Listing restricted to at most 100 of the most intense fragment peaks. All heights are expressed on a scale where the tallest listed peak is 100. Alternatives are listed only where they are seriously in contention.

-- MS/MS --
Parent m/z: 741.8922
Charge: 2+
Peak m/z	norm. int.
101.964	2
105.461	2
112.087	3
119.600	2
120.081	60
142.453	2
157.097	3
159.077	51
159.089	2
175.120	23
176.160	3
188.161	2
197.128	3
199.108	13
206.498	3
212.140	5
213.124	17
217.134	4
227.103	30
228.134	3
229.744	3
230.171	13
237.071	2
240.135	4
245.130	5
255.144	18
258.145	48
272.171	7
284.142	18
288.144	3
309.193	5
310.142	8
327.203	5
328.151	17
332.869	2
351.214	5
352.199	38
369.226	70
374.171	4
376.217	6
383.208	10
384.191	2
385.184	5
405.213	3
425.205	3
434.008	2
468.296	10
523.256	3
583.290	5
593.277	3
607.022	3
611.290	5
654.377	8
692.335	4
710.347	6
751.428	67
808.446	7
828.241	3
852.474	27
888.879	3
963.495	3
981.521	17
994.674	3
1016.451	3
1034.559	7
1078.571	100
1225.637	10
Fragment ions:
175.120 → y1
272.171 → y2
369.226 → y3
468.296 → y4
654.377 → y5
751.428 → y6
376.217 → y6²⁺
852.474 → y7
981.521 → y8
1078.571 → y9
1225.637 → y10
159.077 → b2
258.145 → b3
405.213 → b4
255.144 → y2-NH3
351.214 → y3-H2O
352.199 → y3-NH3
240.135 → b3-H2O
157.097 → internal-GV
197.128 → internal-VP
199.108 → internal-TP
217.134 → internal-FP-CO
227.103 → internal-PE
245.130 → internal-FP
284.142 → internal-PW
310.142 → internal-PET-H2O
328.151 → internal-PET
374.171 → internal-FPE
383.208 → internal-PWV
425.205 → internal-PETP
112.087 → Imm-R-NH3
120.081 → Imm-F
159.089 → Imm-W
Rank 1: TGVFPETPWVPPR [99%]
Modifications: none | Chemical formula: C71H103N17O18 | Error: +2.1 ppm | Cleavages seen: 11 of 12 | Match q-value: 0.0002 | Source protein: 1-acyl-sn-glycerol-3-phosphate acyltransferase delta (Agpat4, Q8K4X7) | Position in protein: 291-303 | Residues the ladder does not order: T1-G2

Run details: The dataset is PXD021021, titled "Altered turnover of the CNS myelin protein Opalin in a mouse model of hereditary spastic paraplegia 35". The sample comes from Mus musculus. The study asks how loss of fatty acid 2-hydroxylase (FA2H), the cause of spastic paraplegia 35, changes the protein make-up of central nervous system myelin. Brain myelin from wild-type and FA2H knockout mice aged 6, 13 and 17 months was compared by TMT-labelled quantitative proteomics. Recorded for this sample: material: brain myelin; mixed conditions: wild type and FA2H knockout at 6, 13 and 17 months. Protease used: trypsin. Spectra were acquired on LTQ Orbitrap Velos. Peaks come from MaxQuant's processed lists, in which most multiply charged fragments are given as 1+.